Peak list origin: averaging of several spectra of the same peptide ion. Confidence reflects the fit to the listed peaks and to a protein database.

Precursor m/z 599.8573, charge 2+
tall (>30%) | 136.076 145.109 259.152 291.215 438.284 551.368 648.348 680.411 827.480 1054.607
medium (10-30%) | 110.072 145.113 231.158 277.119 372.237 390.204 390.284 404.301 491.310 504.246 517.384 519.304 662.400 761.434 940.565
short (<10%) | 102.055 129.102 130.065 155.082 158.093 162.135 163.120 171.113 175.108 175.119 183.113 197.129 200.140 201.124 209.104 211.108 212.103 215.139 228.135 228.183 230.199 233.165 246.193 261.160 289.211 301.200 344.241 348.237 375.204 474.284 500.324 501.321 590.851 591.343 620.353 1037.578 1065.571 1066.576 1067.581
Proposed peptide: (itraq4)-NLFEIFK(itraq4) [secure]
Modified residues: an iTRAQ 4-plex tag on the N-terminus and an iTRAQ 4-plex tag on K7
Elemental formula: C53[13C]6H91N11[15N]2O13
Bonds covered: 6 of 6
Residues whose order the peaks leave open: none
Peak assignments: 102.055 imm. E | 145.109 intact tag | 231.158 a1 | 233.165 LF-28 internal | 259.152 b1 | 261.160 LF internal | 277.119 FE internal | 291.215 y1 | 344.241 a2 | 372.237 b2 | 390.204 LFE internal | 438.284 y2 | 491.310 a3 | 519.304 b3 | 551.368 y3 | 590.851 prec-18^2 | 591.343 prec-17^2 | 620.353 a4 | 648.348 b4 | 662.400 y4-18 | 680.411 y4 | 761.434 b5 | 827.480 y5 | 940.565 y6

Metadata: Material from Plasmodium falciparum was analysed. Fragmentation mode: HCD.